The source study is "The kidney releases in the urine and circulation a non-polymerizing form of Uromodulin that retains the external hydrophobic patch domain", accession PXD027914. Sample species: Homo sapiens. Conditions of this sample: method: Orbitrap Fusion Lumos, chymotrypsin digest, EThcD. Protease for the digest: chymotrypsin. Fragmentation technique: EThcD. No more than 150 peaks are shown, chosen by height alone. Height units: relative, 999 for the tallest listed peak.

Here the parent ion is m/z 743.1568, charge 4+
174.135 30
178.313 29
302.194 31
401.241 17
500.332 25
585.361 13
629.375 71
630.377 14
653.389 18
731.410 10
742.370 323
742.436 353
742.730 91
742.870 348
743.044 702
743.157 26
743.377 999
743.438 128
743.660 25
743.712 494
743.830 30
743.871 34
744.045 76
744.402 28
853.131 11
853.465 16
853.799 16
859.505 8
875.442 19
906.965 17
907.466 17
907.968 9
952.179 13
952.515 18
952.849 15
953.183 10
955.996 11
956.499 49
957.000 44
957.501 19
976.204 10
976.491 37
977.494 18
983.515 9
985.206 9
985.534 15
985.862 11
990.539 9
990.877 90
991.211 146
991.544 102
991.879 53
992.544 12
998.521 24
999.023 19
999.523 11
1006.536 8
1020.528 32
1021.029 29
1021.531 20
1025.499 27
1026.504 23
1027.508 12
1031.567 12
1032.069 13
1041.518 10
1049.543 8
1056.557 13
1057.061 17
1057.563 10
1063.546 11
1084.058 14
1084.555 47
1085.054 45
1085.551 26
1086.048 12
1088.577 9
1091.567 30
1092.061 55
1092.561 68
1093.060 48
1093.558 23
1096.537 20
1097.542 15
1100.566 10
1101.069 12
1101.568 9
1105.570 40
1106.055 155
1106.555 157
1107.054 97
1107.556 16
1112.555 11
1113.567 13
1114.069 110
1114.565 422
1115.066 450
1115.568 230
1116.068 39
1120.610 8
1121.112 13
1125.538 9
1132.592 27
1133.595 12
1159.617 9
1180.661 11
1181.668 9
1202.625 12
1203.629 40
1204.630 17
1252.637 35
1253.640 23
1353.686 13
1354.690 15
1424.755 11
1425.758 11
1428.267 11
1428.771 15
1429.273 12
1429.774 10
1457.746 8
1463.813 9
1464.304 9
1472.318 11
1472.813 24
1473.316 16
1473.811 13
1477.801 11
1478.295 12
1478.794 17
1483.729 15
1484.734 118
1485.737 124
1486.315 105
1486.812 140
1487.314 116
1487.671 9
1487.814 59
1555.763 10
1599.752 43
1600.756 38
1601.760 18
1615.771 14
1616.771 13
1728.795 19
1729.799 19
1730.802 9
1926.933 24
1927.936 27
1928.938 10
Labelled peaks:
731.410: c6
743.157: prec(4+)
853.131: b22(3+)
853.465: b22(3+) iso1
853.799: b22(3+) iso2
859.505: c7
952.179: z25(3+)
952.515: z25(3+) iso1
952.849: z25(3+) iso2
953.183: z25(3+) iso3
956.499: y9
957.501: y9 iso1
990.539: prec(3+)
1056.557: z19(2+)
1057.061: z19(2+) iso1
1057.563: z19(2+) iso2
1120.610: z20(2+)
1121.112: z20(2+) iso1
1425.758: y13
1428.267: c25(2+)
1428.771: c25(2+) iso1
1429.273: c25(2+) iso2
1429.774: c25(2+) iso3
ID: VYPPEKKEKGYPKLLQDEFPGIPSPL
Reliability: 90%
Molecular formula: C141H217N31O39 | Explained intensity: 4% | Bond coverage: 7 of 25 | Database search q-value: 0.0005 | From protein: Hemopexin (HPX, P02790) | Position in protein: 118-143 | Protein's organism: Homo sapiens